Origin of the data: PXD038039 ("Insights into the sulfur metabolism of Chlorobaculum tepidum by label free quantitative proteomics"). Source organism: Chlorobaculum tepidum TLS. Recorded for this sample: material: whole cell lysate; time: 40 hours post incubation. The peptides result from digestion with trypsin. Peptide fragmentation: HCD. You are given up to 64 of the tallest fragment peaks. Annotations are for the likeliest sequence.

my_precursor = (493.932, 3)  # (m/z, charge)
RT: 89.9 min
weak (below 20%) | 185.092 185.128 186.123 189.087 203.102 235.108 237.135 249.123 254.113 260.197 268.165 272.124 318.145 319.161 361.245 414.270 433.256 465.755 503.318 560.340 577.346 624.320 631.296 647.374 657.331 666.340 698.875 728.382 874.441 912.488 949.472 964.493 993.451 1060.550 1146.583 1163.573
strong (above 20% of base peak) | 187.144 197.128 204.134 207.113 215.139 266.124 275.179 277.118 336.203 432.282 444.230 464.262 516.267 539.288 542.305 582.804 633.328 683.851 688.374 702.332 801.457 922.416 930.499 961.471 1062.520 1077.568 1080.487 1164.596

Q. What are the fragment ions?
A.
a2	187.14
y2	204.13
y10	1164.60
y8	930.50
y9	1077.57
y7	801.46
y11++	633.33
b2	215.14
y6	688.37
y10++	582.80
y9++	539.29
int. SF-CO	207.11
b2-H2O	197.13
y12++	683.85
int. FE	277.12
int. VDG	272.12
int. TT-H2O	185.09
y3	319.16
int. TT	203.10
y8++	465.76
y8-H2O	912.49
int. TS	189.09
y2-H2O	186.12
int. SF	235.11
y10-H2O	1146.58
int. FE-CO	249.12
y11-H2O++	624.32
y9-NH3	1060.55

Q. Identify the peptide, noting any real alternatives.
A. ITTSFELNRVDGK
Confidence in the match: near certain
Probable second peptide in the scan: VVHQIPVVHTSESGAATLK [z=4] - y2 260.20, b3 336.20, y3 361.25, y4 432.28, b4 464.26, y5 503.32, y6 560.34, b5 577.35, y7 647.37, y10 964.49